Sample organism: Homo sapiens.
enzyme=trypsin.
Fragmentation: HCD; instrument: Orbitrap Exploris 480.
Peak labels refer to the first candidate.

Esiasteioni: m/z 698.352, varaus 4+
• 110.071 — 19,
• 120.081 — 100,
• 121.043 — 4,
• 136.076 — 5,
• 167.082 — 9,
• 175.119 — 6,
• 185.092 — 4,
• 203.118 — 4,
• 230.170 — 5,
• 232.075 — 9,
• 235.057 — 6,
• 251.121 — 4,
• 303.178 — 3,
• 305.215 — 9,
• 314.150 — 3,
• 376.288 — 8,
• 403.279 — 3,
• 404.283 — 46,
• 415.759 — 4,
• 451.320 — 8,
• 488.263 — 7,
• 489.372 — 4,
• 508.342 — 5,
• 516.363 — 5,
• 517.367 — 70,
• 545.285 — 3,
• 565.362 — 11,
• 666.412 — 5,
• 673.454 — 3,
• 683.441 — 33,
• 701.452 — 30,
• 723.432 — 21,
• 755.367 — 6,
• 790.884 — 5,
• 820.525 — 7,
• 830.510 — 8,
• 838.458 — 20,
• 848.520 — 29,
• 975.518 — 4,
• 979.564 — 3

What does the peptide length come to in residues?
The peptide is 21 residues long.

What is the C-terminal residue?
Lysine, symbol K.

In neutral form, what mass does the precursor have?
In daltons, 2789.379, from (m/z − 1.00728) × 4.

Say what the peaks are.
immonium H at 110.071 | immonium F at 120.081 | int(PS-H2O) at 167.082 | int(PS) at 185.092 | int(CQ) at 232.075 | int(MC) at 235.057 | tag ion at 305.215 | a_1+ at 376.288 | b_1+ at 404.283 | y_1+ at 451.320 | y_7++ at 488.263 | a_2+ at 489.372 | y_2+ at 508.342 | b_2+ at 517.367 | y_8++ at 545.285 | y_3+ at 565.362 | y_4+ at 666.412 | a_4+ at 673.454 | b_4-H2O+ at 683.441 | b_4+ at 701.452 | y_5+ at 723.432 | y_12++ at 755.367 | y_13++ at 790.884 | a_5+ at 820.525 | b_5-H2O+ at 830.510 | y_6+ at 838.458 | b_5+ at 848.520 | y_7+ at 975.518 | b_6+ at 979.564

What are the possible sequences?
{"[TMTpro]-VIPSFMCQAGDFTNHN[Deamidated]GTGGK[TMTpro]": "99%"}

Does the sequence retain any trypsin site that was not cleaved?
Zero.